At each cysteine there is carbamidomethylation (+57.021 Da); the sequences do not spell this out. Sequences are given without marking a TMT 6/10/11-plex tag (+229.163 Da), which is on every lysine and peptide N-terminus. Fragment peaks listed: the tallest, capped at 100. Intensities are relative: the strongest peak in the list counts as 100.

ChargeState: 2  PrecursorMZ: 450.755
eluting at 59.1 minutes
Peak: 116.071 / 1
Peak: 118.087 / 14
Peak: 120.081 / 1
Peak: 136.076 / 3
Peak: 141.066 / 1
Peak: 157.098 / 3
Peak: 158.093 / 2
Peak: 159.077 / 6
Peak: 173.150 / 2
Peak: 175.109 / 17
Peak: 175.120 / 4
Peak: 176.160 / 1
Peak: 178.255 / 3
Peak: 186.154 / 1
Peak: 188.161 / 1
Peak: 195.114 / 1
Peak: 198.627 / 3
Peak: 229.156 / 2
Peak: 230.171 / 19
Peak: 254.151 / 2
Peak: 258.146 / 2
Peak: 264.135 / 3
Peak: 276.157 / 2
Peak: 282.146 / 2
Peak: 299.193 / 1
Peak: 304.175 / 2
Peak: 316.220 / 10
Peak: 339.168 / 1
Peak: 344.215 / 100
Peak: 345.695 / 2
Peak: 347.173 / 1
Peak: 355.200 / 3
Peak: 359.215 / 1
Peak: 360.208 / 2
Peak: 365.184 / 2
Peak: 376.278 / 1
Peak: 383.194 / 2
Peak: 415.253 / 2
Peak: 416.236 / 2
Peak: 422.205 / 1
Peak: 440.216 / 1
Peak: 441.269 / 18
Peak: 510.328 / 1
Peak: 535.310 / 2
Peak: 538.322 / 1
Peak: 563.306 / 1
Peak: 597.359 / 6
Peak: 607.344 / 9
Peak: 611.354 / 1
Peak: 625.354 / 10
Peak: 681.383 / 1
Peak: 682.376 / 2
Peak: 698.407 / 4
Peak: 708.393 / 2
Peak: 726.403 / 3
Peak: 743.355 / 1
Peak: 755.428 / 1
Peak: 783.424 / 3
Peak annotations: b1 (344.215), cleaved tag (230.171), b2 (441.269), y2 (175.109), y1 (118.087), a1 (316.220), b4 (625.354), b4-H2O (607.344), int TG (159.077), a4 (597.359), a5 (698.407), b5 (726.403), int PPS-H2O (264.135), b6 (783.424), y2-H2O (157.098), int PPS (282.146), y3-H2O (258.146), int PPST (383.194), y3 (276.157), b5-H2O (708.393), a3 (510.328), int PP (195.114), b3 (538.322), a6 (755.428), int PPSTG (440.216), int TG-H2O (141.066)
Possible identities:
  NPPSTGV (secure, 99%)
PTMs: only the fixed ones; Molecular formula: C36[13C]4H66N9[15N]O13; Monoisotopic mass: 899.4915 Da; Matched intensity: 81%; Bonds covered: 6 of 6; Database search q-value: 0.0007; Protein: Putative cell wall binding repeat 2-containing protein (Dhaf_4483, B8FWI6); Location: 303-309; Precursor neutral mass: 899.495 Da; Specificity: one end was not made by the enzyme

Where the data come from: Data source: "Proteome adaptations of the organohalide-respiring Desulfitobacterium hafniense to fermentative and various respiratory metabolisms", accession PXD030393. The analysed material came from Desulfitobacterium hafniense DCB-2. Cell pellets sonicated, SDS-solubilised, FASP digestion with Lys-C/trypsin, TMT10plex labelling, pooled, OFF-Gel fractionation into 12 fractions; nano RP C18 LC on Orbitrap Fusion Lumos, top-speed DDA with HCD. Sample details: strain: DCB-2; material: cells; extract: OFF-Gel peptide fraction; fraction: 06. Proteolysis was carried out with trypsin. Instrument and fragmentation method: Orbitrap Fusion Lumos, HCD.